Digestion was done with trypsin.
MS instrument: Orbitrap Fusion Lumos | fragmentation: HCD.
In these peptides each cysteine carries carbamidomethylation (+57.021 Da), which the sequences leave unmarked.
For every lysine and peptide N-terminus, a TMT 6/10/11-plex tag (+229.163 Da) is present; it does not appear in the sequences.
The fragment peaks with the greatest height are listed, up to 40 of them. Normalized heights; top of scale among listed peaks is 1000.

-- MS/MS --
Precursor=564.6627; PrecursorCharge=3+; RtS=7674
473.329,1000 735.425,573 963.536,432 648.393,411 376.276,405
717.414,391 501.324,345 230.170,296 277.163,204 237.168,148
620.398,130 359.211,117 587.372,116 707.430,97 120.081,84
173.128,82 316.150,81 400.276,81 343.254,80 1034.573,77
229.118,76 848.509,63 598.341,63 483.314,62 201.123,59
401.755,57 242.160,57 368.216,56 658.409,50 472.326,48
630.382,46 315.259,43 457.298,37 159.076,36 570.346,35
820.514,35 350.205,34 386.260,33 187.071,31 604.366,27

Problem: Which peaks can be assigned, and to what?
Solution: 120.08 F immonium, 159.08 int GT, 173.13 int SL-CO, 187.07 int DA, 201.12 int SL, 229.12 int LD, 230.17 tag ion, 237.17 y2^2, 315.26 a1, 316.15 int SLD, 343.25 b1, 376.28 y1, 400.28 b2, 473.33 y2, 483.31 b3-H2O, 501.32 b3, 570.35 y3-NH3, 587.37 y3, 620.40 a4, 630.38 b4-H2O, 648.39 b4, 658.41 y4, 707.43 a5, 717.41 b5-H2O, 735.43 b5, 820.51 a6, 848.51 b6, 963.54 b7, 1034.57 b8

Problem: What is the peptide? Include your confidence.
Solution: LGTFSLDAANPK
Reliability: firm, 99%
Other possibilities: n/a

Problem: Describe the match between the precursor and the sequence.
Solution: m/z (calc) = 564.6626; error = +0.2 ppm.

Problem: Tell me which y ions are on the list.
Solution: y1, y2, y3 and y4.